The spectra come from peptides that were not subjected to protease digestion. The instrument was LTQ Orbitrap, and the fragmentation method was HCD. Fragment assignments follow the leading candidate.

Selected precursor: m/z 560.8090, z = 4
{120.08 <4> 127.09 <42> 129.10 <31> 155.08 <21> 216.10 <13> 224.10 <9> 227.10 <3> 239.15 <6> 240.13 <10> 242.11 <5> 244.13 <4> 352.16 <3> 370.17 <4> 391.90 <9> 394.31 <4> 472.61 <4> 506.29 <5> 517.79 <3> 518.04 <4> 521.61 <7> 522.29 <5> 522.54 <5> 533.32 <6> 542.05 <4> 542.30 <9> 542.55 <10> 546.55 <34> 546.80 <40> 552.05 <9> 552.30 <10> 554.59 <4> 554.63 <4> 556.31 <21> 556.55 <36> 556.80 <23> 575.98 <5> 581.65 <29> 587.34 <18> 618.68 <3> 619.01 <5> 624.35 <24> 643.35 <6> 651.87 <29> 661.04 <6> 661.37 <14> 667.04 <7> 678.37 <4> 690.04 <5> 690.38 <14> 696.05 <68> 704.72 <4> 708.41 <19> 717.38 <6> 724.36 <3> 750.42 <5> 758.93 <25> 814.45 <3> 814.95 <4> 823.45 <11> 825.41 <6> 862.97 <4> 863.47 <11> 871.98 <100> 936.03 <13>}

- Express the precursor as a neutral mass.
  2239.207 Da, found by subtracting 1.00728 from the m/z and multiplying the difference by 4.

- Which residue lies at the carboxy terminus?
  Glutamine [Q].

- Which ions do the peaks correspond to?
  [(244.13, "y2 +PQ"), (587.34, "y9^2"), (391.90, "y9^3"), (651.87, "y10^2 +E"), (708.41, "y11^2 +I"), (472.61, "y11^3"), (758.93, "y12^2 +T"), (506.29, "y12^3"), (823.45, "y13^2 +E"), (871.98, "y14^2 +P"), (581.65, "y14^3"), (936.03, "y15^2 +K"), (624.35, "y15^3"), (667.04, "y16^3 +Q"), (696.05, "y17^3 +S"), (546.55, "y18^4 +P"), (155.08, "b2 +GP"), (242.11, "b3 +S"), (370.17, "b4 +Q"), (724.36, "b7 +KPE"), (825.41, "b8 +T"), (227.10, "y2-17"), (522.29, "y8-17^2"), (643.35, "y10-17^2"), (750.42, "y12-17^2"), (814.45, "y13-18^2"), (814.95, "y13-17^2"), (862.97, "y14-18^2"), (863.47, "y14-17^2"), (224.10, "b3-18"), (352.16, "b4-18"), (127.09, "a2"), (556.31, "precursor-18^4"), (556.55, "precursor-17^4"), (216.10, "internal-SQ"), (120.08, "Imm-F"), (546.80, "y18^4 M+1"), (556.80, "precursor-17^4 M+1")]

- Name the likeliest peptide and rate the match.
  GPSQKPETIELRTFQRKPQ (confident)